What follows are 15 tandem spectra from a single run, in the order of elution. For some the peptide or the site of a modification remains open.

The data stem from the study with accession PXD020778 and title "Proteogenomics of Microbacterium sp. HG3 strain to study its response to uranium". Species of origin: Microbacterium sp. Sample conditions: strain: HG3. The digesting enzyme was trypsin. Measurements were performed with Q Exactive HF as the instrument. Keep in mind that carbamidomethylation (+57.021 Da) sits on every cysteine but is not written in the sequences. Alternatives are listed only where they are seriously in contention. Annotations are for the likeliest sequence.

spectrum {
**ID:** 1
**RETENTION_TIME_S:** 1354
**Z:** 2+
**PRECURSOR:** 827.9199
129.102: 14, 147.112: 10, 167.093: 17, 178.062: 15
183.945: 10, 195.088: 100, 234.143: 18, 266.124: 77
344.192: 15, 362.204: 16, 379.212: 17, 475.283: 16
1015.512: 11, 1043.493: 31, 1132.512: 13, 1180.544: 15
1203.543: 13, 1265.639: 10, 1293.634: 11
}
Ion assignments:
y1-H2O	129.102
y1	147.112
y2	234.143
y3-H2O	344.192
y3	362.204
y4	475.283
b9	1043.493
b10	1180.544
a11	1265.639
b11	1293.634
Proposed sequence: WRDEAGLSQHLQSK (0.90)
Modified residues: none; Molecular formula: C71H111N23O23; Mass error: +1.8 ppm; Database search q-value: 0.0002; Order taken from the database: W1-Q9

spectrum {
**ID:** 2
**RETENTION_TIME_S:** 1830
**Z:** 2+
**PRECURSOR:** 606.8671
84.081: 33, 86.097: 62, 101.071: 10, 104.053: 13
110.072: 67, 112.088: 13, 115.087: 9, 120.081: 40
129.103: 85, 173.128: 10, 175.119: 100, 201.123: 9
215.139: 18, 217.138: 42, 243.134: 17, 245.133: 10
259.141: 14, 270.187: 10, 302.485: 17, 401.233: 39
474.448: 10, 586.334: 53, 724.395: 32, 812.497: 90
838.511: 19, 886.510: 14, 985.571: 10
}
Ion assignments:
immonium L/I	86.097
immonium M	104.053
immonium R-NH3	112.088
internal VT-CO	173.128
y1	175.119
internal VT	201.123
a2	217.138
b2	245.133
y2-NH3	259.141
b3	401.233
y8	812.497
Proposed sequence: MLRPAAVVVTR (0.90)
Modified residues: none; Molecular formula: C53H97N17O13S; Mass error: +2.0 ppm; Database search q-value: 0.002; Order taken from the database: M1-L2, P4-T10

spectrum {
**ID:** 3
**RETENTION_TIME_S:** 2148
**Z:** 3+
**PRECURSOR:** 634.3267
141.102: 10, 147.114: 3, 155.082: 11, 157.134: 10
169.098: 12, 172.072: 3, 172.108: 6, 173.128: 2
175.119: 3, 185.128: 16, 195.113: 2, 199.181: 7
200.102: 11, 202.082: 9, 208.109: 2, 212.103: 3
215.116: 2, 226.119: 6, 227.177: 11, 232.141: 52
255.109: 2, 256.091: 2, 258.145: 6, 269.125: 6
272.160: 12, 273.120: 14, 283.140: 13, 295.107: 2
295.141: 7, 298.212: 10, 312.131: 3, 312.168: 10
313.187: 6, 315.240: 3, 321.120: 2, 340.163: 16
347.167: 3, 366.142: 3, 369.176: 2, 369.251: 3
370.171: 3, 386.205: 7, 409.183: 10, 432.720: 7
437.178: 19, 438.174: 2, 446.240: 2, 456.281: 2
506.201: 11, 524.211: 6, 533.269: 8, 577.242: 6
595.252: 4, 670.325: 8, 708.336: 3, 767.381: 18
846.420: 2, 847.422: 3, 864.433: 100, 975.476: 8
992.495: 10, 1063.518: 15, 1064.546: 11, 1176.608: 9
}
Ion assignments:
internal PA-CO	141.102
internal GP	155.082
internal AI-CO	157.134
internal PA	169.098
b3	172.072
internal AQ-CO	172.108
y1	175.119
internal AI	185.128
internal PP	195.113
internal IL-CO	199.181
internal AQ	200.102
internal NS	202.082
internal GGP	212.103
y2-NH3	215.116
internal QP	226.119
internal IL	227.177
y2	232.141
internal ANS-H2O	255.109
b4	269.125
internal SAI	272.160
internal ANS	273.120
internal PAN	283.140
internal AIL	298.212
a5	312.168
internal LAQ	313.187
b5	340.163
y3	347.167
internal AILA	369.251
internal PANS	370.171
internal NSAI	386.205
y8++	432.720
b6-NH3	437.178
y4	446.240
b7-NH3	524.211
y5	533.269
b8-NH3	595.252
y6	670.325
b9-NH3	708.336
y7	767.381
y8-H2O	846.420
y8	864.433
y9-NH3	975.476
y9	992.495
y10	1063.518
y11	1176.608
Proposed sequence: GGGPANSAILAQPPHSVDGR (0.99)
Modified residues: none; Molecular formula: C80H129N27O27; Mass error: +1.7 ppm; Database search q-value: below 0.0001; Order taken from the database: N6-I9

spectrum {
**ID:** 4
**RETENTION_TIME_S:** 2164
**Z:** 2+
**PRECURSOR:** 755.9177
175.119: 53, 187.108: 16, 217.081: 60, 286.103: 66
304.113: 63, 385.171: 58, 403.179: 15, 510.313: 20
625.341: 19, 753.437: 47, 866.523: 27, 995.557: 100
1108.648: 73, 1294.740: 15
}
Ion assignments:
y1	175.119
internal SV	187.108
b2	217.081
b3-H2O	286.103
b3	304.113
b4-H2O	385.171
b4	403.179
y4	510.313
y5	625.341
y6	753.437
y7	866.523
y8	995.557
y9	1108.648
y11	1294.740
Proposed sequence: SESVIELKDVHVR (0.99)
Modified residues: none; Molecular formula: C65H111N19O22; Mass error: +3.8 ppm; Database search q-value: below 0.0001; Order taken from the database: S1-E2, V10-V12

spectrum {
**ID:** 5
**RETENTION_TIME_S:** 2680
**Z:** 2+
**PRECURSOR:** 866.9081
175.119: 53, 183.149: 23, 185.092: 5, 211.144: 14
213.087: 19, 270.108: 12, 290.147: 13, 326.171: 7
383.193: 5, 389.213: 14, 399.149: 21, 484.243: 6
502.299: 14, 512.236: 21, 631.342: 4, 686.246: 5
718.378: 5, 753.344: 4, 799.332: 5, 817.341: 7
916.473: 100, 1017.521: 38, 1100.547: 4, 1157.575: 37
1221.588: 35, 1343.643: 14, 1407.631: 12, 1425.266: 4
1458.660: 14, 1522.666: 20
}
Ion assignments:
y1	175.119
a2	183.149
internal PD-CO	185.092
b2	211.144
internal PD	213.087
internal PDG	270.108
y2	290.147
b3	326.171
b4	383.193
y3	389.213
internal PDGE	399.149
a5	484.243
y4	502.299
b5	512.236
y5	631.342
y6	718.378
b8-CH4SO	753.344
b8-H2O	799.332
b8	817.341
y8	916.473
y9	1017.521
y11-CH4SO	1157.575
y11	1221.588
y13-CH4SO	1343.643
y13	1407.631
y14	1522.666
Proposed sequence: LPDGEGM(+15.99)TPTSEIVDR (0.99)
Modified residues: oxidation on M7; Molecular formula: C71H117N19O29S; Mass error: +1.8 ppm; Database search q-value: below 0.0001; Order taken from the database: L1-P2, G6-M7, P9-T10

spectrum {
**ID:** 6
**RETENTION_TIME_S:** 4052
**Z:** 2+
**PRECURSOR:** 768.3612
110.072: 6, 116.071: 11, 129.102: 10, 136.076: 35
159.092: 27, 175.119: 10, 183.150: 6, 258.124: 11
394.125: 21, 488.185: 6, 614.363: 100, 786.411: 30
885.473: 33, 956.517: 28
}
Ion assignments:
immonium Y	136.076
immonium W	159.092
y1	175.119
internal WA	258.124
b3	394.125
y6	614.363
y8	786.411
y9	885.473
y10	956.517
Proposed sequence: YDDWAVGDPALASR (0.90)
Modified residues: none; Molecular formula: C68H98N18O23; Mass error: +1.7 ppm; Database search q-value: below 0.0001; Order taken from the database: Y1-D3, G7-D8, P9-S13

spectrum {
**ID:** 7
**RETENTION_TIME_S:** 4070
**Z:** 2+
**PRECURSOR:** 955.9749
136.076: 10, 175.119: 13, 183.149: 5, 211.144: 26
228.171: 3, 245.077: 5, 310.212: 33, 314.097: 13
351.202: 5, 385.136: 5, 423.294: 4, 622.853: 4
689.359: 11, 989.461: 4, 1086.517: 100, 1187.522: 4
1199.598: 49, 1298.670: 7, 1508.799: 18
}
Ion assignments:
y1	175.119
internal PL-CO	183.149
internal PL	211.144
b2	245.077
internal PLV	310.212
b3-H2O	314.097
b4-H2O	385.136
internal PLVL	423.294
y6	689.359
y9	989.461
y10	1086.517
y11	1199.598
y12	1298.670
y14	1508.799
Proposed sequence: DESAPLVLPANDGTENIR (0.90)
Modified residues: none; Molecular formula: C80H131N23O31; Mass error: -1.5 ppm; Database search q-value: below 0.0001; Order taken from the database: D1-E2, S3-A4, P5-L6, A10-D12, G13-I17

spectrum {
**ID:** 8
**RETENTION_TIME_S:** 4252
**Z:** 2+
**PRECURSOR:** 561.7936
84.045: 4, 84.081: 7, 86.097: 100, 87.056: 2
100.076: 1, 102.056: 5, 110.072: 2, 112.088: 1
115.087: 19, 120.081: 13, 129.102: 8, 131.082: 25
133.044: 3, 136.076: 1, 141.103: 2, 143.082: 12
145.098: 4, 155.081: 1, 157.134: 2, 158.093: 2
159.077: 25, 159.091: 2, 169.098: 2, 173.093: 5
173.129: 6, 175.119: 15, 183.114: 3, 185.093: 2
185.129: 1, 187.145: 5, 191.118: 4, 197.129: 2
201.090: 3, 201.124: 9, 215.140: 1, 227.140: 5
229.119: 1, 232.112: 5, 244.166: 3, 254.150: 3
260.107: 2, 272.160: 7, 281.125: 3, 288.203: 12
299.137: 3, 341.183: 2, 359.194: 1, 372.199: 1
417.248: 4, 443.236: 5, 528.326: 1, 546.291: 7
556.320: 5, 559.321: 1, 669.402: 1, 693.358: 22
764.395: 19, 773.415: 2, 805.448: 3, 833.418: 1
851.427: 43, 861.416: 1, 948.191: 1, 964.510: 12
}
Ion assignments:
immonium E-H2O	84.045
immonium L/I	86.097
immonium E	102.056
immonium R-NH3	112.088
immonium F	120.081
a2	131.082
internal AL-CO	157.134
y1-NH3	158.093
b2	159.077
internal LS-CO	173.129
y1	175.119
internal LS-H2O	183.114
internal AL	185.129
internal LS	201.124
a3	244.166
b3-H2O	254.150
b3	272.160
y2	288.203
b4-H2O	341.183
b4	359.194
y3	417.248
y4	546.291
y5	693.358
y6	764.395
y7-H2O	833.418
y7	851.427
y8	964.510
Proposed sequence: SALSAFEELR (0.99)
Modified residues: none; Molecular formula: C49H79N13O17; Mass error: +0.9 ppm; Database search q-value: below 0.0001; Order taken from the database: S1-A2

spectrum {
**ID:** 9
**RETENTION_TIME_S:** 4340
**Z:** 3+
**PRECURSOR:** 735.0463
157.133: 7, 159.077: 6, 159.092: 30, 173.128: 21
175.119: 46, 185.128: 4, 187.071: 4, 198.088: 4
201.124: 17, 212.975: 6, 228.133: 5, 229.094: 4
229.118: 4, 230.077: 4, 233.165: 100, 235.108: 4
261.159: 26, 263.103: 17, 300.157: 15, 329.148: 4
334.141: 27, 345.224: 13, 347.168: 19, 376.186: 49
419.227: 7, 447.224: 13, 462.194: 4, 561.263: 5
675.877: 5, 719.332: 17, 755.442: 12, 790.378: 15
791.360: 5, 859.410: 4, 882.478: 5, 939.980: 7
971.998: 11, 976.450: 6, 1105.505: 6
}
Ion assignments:
internal AL-CO	157.133
internal DA-CO	159.077
y1	175.119
internal AL	185.128
internal DA	187.071
internal VE-CO	201.124
internal LN	228.133
internal VE	229.118
internal ND	230.077
a2	233.165
internal FD-CO	235.108
b2	261.159
internal FD	263.103
internal DAL	300.157
internal NDV	329.148
internal FDA	334.141
y3	345.224
b3	376.186
a4	419.227
b4	447.224
y7	755.442
y17++	971.998
Proposed sequence: IFDALNDVEQM(+15.99)RPAIEAVR (0.90)
Modified residues: oxidation on M11; Molecular formula: C95H155N27O31S; Mass error: +3.1 ppm; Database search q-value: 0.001; Order taken from the database: I1-F2, L5-R12, P13-E16, A17-V18

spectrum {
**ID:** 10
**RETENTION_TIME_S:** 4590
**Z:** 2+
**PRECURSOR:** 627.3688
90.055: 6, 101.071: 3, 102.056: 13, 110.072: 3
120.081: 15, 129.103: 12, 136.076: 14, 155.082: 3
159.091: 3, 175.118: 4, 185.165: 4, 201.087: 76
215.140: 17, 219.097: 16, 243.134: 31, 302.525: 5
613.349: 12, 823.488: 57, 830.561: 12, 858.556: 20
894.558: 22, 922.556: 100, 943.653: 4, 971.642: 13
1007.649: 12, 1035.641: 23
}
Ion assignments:
y1	90.055
immonium E	102.056
y2-H2O	201.087
internal IE-CO	215.140
y2	219.097
internal IE	243.134
b5	613.349
b7	823.488
b8-CH4SO	858.556
a8	894.558
b8	922.556
b9-CH4SO	971.642
a9	1007.649
b9	1035.641
Proposed sequence: RPM(+15.99)IVPLVIEA (0.99)
Modified residues: oxidation on M3; Molecular formula: C57H100N14O15S; Mass error: +1.4 ppm; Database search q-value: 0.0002; Order taken from the database: R1-V5, P6-L7

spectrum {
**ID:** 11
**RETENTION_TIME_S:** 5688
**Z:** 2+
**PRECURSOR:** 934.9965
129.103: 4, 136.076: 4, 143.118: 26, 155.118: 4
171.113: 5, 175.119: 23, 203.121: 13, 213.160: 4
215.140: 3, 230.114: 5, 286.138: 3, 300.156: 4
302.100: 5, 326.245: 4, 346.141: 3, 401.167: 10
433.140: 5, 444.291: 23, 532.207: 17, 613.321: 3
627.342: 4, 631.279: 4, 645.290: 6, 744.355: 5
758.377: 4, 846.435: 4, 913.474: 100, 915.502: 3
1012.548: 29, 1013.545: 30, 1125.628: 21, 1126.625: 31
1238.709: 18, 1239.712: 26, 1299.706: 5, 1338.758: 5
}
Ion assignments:
y1	175.119
a2	203.121
internal VL	213.160
internal ADV	286.138
internal DAD	302.100
internal VLL	326.245
b3	346.141
internal DADV	401.167
internal MDAD	433.140
y4	444.291
b5	532.207
b6	631.279
b7	744.355
y9	913.474
y10	1012.548
y10 isotope	1013.545
y11	1125.628
y12	1238.709
y12 isotope	1239.712
Proposed sequence: VMDADVLLVPAGEDGVLR (0.90)
Modified residues: none; Molecular formula: C81H137N21O27S; Mass error: +3.8 ppm; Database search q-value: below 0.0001; Order taken from the database: V1-D3, A4-D5, P10-D14, G15-L17

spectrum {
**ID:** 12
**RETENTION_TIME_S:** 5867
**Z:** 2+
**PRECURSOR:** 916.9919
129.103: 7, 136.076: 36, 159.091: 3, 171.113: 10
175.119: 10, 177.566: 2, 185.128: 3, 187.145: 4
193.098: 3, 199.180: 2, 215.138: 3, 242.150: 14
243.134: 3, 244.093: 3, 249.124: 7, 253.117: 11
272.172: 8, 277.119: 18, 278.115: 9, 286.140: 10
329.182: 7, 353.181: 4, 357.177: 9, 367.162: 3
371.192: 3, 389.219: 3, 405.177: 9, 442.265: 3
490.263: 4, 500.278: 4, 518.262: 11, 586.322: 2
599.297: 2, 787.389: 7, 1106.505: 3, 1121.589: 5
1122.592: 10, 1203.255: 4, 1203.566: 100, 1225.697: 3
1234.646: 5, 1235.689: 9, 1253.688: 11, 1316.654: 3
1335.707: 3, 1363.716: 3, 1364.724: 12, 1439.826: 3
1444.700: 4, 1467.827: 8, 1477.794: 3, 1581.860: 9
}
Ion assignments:
immonium Y	136.076
b2	171.113
internal GDA	244.093
y2	253.117
internal GGY	278.115
b3	286.140
a4	329.182
b4	357.177
y4	367.162
b6	599.297
y11	1121.589
b13-H2O	1335.707
y13	1363.716
Proposed sequence: LGDAIEIGDRIVTIGGYA (0.65) / LGDALEIGDRIVTIGGYA (0.25)
Mass alone cannot separate the I and L versions.

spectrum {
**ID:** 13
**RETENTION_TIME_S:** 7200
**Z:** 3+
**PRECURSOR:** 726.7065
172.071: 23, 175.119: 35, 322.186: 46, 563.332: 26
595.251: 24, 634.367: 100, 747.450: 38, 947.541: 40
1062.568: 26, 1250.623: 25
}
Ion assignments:
b2	172.071
y1	175.119
y2	322.186
y4	563.332
y5	634.367
y6	747.450
y8	947.541
y9	1062.568
y11	1250.623
Proposed sequence: NGDAATTIALSTDAELAQIFR (0.90)
Modified residues: none; Molecular formula: C93H152N26O34; Mass error: +0.6 ppm; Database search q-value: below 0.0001; Order taken from the database: N1-G2, D3-L10, S11-T12, A14-E15, Q18-I19

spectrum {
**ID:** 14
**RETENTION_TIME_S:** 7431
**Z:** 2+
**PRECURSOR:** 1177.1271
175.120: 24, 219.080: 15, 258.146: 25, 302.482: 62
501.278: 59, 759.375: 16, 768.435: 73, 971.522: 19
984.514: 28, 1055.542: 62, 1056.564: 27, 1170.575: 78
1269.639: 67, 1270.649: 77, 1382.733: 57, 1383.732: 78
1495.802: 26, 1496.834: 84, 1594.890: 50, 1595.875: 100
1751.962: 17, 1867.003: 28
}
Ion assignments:
y1	175.120
internal SM	219.080
b3	258.146
y4	501.278
b8	759.375
y7	768.435
b10	971.522
y9	984.514
y10	1055.542
y11	1170.575
y12	1269.639
y12 isotope	1270.649
y13	1382.733
y13 isotope	1383.732
y14	1495.802
y15	1594.890
Proposed sequence: GLSMVDGVVLLVDASEGPLPQTR (0.99)
Modified residues: none; Molecular formula: C102H173N27O34S; Mass error: +1.6 ppm; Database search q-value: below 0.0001; Order taken from the database: G1-S3, M4-V8, S15-E16, G17-L19, P20-T22

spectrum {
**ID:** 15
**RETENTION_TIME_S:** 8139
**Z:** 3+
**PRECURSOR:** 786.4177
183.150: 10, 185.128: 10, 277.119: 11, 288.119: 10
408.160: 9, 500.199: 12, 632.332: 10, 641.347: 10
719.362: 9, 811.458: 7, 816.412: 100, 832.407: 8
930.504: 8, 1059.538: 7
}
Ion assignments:
b2	185.128
internal FE	277.119
internal SAE	288.119
internal MFE	408.160
internal PSAED	500.199
y6	632.332
b6	641.347
y7	719.362
b8	811.458
y8	816.412
Proposed sequence: AILEDVLGPIMFEIPSAEDVAK (0.90)
Modified residues: none; Molecular formula: C107H173N23O34S; Mass error: +3.3 ppm; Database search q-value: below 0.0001; Order taken from the database: A1-I2, L3-V6, L7-G8, P9-I14, A17-K22